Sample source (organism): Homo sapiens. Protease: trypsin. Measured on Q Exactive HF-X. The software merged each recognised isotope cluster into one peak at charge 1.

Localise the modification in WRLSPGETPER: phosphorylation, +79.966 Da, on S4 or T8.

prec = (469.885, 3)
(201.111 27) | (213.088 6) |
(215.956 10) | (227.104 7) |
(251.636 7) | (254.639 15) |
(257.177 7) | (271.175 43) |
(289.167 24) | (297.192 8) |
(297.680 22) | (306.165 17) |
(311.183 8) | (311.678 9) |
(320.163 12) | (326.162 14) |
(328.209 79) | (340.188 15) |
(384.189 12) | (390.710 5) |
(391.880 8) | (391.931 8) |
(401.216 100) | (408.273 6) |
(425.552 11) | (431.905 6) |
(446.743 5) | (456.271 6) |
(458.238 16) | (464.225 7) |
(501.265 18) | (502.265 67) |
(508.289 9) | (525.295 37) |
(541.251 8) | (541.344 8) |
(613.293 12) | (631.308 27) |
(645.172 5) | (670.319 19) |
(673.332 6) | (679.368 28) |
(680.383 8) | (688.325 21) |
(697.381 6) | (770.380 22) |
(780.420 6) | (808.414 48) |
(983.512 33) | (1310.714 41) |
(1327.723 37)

The position is S4, as in WRLS[Phospho]PGETPER. S4, not T8, is consistent with y4 at 502.265, y5 at 631.308 and y6 at 688.325.

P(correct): 0.99
Labelled peaks: 401.216 [y3], 502.265 [y4], 808.414 [b7-H3PO4], 525.295 [b4-H3PO4], 679.368 [b6-H3PO4], 201.111 [y3²⁺], 631.308 [y5], 688.325 [y6], 670.319 [y6-H2O], 340.188 [b6-H3PO4²⁺], 326.162 [b2-NH3], 384.189 [y3-NH3], 613.293 [y5-H2O], 311.678 [b5-H3PO4²⁺], 227.104 [internal PE], 251.636 [y4²⁺], 456.271 [b3]